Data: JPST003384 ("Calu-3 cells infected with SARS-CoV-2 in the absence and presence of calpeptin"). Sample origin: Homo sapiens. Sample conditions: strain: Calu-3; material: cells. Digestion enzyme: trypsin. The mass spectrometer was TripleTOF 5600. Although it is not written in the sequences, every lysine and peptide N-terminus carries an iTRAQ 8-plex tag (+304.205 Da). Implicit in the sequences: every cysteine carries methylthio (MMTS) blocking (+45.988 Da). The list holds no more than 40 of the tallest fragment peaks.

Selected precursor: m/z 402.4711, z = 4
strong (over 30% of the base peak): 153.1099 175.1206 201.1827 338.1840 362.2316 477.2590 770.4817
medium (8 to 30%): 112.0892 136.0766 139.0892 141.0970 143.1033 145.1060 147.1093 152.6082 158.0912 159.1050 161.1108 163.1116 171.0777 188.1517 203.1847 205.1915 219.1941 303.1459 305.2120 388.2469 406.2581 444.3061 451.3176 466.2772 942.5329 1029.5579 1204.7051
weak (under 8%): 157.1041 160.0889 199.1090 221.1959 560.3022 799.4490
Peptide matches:
1. GDTSGDYRK | 0.99
Modifications: only the fixed ones
Theoretical neutral mass: 1605.8572 Da
Error: -1.2 ppm
Share of listed intensity explained: 29%
Backbone bonds with an ion: 6 of 8
Precursor neutral mass: 1605.855 Da
Ion assignments:
  136.08 imm. Y
  305.21 tag ion
  362.23 b1
  451.32 y1
  477.26 b2
  560.30 b3-H2O
  770.48 y3
  942.53 y5
  1029.56 y6